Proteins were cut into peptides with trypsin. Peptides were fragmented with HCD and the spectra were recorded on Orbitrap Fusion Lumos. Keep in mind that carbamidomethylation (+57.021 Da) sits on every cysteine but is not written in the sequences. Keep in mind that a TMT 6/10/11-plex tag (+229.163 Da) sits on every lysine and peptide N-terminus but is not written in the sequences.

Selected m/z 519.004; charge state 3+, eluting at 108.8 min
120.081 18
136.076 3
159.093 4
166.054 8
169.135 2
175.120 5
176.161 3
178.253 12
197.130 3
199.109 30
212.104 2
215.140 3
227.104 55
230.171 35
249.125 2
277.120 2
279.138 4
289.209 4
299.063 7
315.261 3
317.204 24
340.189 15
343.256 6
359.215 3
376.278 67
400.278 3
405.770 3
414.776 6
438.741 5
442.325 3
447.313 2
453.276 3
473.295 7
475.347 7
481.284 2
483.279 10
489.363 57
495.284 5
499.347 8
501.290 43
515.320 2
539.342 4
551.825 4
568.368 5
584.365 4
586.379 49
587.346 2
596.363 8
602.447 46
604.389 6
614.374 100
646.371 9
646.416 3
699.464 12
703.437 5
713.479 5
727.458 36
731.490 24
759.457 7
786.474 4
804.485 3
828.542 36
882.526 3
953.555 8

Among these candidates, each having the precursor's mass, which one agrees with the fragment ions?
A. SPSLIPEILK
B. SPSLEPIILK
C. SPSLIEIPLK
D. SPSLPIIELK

The peptide is SPSLIPEILK (A). Matching the b and y ions to the spectrum gives 11 for A, 7 for B, 8 for C and 6 for D.

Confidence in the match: very high, 99%
Peak labels:
y1 376.278
y2 489.363
y3 602.447
y4 731.490
y5 828.542
y5++ 414.776
b1 317.204
b3 501.290
b4 614.374
b5 727.458
b7 953.555
y4-H2O 713.479
y5-H2O++ 405.770
b3-H2O 483.279
b4-H2O 596.363
a1 289.209
a3 473.295
a4 586.379
a5 699.464
internal PE-CO 199.109
internal PE 227.104
internal IPE 340.189
internal LIPE 453.276
cleaved tag 230.171